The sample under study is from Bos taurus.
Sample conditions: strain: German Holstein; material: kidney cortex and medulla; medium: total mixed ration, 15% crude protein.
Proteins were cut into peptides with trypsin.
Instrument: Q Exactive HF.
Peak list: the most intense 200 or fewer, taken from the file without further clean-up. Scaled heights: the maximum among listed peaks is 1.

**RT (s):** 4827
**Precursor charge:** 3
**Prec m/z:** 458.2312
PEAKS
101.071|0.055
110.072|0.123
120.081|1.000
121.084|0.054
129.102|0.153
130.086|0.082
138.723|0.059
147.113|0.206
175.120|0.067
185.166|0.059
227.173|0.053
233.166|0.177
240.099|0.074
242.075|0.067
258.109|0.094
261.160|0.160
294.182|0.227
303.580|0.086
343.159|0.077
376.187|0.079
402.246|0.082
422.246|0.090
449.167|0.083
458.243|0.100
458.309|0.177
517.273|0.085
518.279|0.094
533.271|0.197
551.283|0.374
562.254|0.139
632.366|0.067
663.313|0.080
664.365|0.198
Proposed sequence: IFGEDFIEQFK
Estimated probability: 0.99
Also possible: none
Modified residues: none
Formula: C66H93N13O19
Precursor mass error: +0.5 ppm
Explained intensity: 73%
Bond coverage: 7 of 10
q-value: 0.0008
From protein: Heat shock 70 kDa protein 12A (HSPA12A, A0AAA9RXG1)
Location: 379-389
Neutral mass: 1371.672 Da
Interpreted peaks: 120.081: F immonium | 551.283: y4 | 294.182: y2 | 147.113: y1 | 664.365: y5 | 533.271: y4-H2O | 233.166: a2 | 261.160: b2 | 129.102: y1-H2O | 562.254: b5 | 258.109: int. EQ | 422.246: y3 | 449.167: int. FGED | 130.086: y1-NH3 | 376.187: int. DFI | 240.099: int. EQ-H2O | 101.071: Q immonium | 121.084: F immonium M+1